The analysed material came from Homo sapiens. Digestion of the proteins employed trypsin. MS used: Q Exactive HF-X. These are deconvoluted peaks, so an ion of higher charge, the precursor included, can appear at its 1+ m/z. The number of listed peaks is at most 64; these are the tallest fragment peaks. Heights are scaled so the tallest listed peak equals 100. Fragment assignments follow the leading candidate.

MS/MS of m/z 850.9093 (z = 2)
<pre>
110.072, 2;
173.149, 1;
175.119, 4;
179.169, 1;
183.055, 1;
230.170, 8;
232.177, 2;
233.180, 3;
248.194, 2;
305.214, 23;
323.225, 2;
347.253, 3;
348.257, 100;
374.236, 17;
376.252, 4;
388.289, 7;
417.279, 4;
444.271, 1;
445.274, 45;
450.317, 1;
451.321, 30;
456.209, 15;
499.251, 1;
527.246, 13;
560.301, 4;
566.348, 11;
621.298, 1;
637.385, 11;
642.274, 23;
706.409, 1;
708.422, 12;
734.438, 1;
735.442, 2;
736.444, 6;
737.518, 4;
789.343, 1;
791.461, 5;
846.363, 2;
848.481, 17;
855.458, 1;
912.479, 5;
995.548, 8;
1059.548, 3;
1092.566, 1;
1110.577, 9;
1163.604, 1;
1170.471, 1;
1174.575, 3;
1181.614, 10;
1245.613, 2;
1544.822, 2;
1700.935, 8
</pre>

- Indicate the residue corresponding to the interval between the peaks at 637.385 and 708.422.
  Delta = 71.037; match: alanine (A) (residue mass 71.037).

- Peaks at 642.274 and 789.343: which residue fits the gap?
  The separation is 147.069, consistent with phenylalanine (F) at residue mass 147.068.

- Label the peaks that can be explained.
  tag ion: 305.214
y_1: 451.321
b_1: 456.209
a_2: 499.251
b_2: 527.246
y_2: 566.348
y_3: 637.385
b_3: 642.274
y_4: 708.422
b_4: 789.343
y_5-CH4SO: 791.461
b_5: 846.363
y_6-CH4SO: 848.481
y_5: 855.458
y_6: 912.479
y_7-CH4SO: 995.548
y_7: 1059.548
y_8-CH4SO: 1110.577
y_8: 1174.575
y_9-CH4SO: 1181.614
y_9: 1245.613

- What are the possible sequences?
  1) [TMTpro]-C[Trioxidation]ADFGM[Oxidation]AADK[TMTpro], probability 90%